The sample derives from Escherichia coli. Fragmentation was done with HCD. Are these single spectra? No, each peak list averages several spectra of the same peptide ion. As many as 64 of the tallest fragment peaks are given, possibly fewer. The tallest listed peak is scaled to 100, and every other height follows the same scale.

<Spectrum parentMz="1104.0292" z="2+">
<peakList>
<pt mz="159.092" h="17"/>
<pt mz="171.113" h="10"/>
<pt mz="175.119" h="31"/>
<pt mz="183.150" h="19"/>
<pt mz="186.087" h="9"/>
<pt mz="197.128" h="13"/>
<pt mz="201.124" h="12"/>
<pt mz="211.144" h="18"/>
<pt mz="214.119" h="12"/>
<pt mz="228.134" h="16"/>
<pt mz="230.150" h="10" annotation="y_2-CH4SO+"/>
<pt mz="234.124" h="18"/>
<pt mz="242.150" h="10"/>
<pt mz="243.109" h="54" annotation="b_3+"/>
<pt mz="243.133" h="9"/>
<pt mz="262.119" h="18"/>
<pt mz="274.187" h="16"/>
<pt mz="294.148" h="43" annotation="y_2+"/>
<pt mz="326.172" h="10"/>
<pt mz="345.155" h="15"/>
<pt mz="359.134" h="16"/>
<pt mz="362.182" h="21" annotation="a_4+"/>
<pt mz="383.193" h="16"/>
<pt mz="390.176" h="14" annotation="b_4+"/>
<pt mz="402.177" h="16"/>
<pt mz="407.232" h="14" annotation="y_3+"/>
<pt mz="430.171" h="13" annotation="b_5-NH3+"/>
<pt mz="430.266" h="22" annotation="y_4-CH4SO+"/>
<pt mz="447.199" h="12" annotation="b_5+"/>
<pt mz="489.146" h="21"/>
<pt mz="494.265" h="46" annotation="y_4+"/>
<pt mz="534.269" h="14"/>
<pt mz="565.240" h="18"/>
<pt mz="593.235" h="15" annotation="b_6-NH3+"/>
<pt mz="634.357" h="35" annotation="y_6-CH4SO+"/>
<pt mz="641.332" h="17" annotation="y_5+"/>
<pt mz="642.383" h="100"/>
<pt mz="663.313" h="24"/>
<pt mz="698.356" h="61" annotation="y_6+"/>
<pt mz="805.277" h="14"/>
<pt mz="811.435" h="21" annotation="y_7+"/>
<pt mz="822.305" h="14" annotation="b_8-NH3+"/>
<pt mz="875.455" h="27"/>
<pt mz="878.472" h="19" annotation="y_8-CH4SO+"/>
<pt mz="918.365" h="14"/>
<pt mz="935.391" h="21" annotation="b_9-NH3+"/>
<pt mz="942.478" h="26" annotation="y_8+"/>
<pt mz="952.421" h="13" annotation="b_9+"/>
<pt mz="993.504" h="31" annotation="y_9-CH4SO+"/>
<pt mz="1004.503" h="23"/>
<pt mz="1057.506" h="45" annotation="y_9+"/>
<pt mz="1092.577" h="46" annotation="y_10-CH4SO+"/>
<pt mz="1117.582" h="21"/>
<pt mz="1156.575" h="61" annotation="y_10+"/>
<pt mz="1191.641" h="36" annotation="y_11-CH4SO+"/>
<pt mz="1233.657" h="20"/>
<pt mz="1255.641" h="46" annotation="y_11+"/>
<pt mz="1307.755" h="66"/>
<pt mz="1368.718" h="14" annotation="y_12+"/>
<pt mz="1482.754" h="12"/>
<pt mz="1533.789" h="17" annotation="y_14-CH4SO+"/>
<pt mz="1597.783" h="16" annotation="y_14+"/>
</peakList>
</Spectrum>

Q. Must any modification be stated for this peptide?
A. Yes. What should be reported: oxidation on M19.

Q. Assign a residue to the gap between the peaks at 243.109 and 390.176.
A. The observed gap, 147.067, agrees with the residue mass of phenylalanine (F), 147.068.

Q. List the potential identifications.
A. GANFGYDNLVVDMLGFSIM(ox)K 99%

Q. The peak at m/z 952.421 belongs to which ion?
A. The peak at m/z 952.421 is the ion b_9+, which here means the first 9 residues (GANFGYDNL), charge 1+.

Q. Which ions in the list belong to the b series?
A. b3, b4, b5 and b9.

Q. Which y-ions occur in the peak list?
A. y2, y3, y4, y5, y6, y7, y8, y9, y10, y11, y12 and y14.